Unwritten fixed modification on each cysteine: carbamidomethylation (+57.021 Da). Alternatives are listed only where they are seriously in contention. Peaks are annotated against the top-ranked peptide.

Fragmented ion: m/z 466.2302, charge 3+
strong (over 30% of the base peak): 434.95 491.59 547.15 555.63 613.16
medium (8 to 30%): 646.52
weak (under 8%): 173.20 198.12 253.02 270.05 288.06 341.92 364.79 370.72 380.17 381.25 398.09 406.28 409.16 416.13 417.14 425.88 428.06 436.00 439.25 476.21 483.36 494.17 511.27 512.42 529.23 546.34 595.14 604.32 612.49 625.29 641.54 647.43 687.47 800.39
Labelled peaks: {"y7²⁺": 434.95, "y8²⁺": 491.59, "y9²⁺": 555.63, "y10²⁺": 613.16, "y11²⁺": 641.54, "b2": 173.20, "b3": 288.06, "b4": 416.13, "b5": 529.23, "b3-H2O": 270.05, "b5-H2O": 511.27}
Interpretation: DGDQLGELMKKY, 99%
Modifications: none
Molecular formula: C60H97N15O21S
Precursor error: -1.2 ppm
Matched intensity: 66%
Bond coverage: 5 of 11
Protein: Putative glycine--tRNA ligase (grs1, Q10179)
Location: 172-183
Taxon: Schizosaccharomyces pombe
Observed mass: 1395.669 Da
Residues the ladder does not order: G6-Y12

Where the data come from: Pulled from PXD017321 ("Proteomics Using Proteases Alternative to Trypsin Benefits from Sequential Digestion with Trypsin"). Organism(s): Schizosaccharomyces pombe OY26. Cells lysed in RIPA with protease inhibitors, short in-gel run on 4-12% Bis-Tris gel, reduction/alkylation, in-gel digestion (AspN or GluC, 16 h), C18 StageTip desalting; nanoLC C18 110 min gradient, Orbitrap Elite, top-20 CID in ion trap. Sample details: strain: oy26; material: whole cell lysate; extract: in-gel digest with AspN. Protease used: Asp-N. MS/MS on LTQ Orbitrap Elite, fragmentation by CID. Fragments were measured at unit resolution, so match them within 0.5 m/z.